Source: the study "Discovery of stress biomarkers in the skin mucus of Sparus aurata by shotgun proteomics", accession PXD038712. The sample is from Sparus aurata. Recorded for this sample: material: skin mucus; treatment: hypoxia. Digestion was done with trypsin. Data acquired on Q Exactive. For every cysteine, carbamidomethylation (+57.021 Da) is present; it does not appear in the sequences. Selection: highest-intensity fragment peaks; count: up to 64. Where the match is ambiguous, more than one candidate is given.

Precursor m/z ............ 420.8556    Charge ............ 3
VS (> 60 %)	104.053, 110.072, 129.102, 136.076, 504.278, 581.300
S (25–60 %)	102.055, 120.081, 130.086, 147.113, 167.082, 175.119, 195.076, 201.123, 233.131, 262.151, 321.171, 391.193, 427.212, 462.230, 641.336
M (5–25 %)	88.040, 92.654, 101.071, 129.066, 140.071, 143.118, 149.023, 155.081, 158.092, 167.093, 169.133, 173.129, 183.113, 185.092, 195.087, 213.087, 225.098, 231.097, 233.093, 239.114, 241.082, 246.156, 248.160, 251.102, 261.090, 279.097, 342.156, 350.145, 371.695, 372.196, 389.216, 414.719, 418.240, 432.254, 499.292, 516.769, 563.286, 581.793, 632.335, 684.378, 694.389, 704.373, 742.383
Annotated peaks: a1 = 102.055; immonium M = 104.053; immonium H = 110.072; y1-NH3 = 158.092; y1 = 175.119; a2 = 231.097; b2-H2O = 241.082; y2 = 262.151; y5++ = 321.171; y6++ = 371.695; y3 = 391.193; y7-H2O++ = 427.212; y4 = 504.278; y5 = 641.336; y6 = 742.383
Top hit: EEMETHLESR (0.99)
Formula: C50H81N15O21S
Calculated mass: 1259.5452 Da
Matched intensity: 34%
Bonds covered: 6 of 9
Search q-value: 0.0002
Source protein: A kinase (PRKA) anchor protein 8-like (akap8l, A0A671TD72)
Protein positions: 381-390
Organism: Sparus aurata
Neutral mass: 1259.545 Da
Stretches of unproven order: E1-E4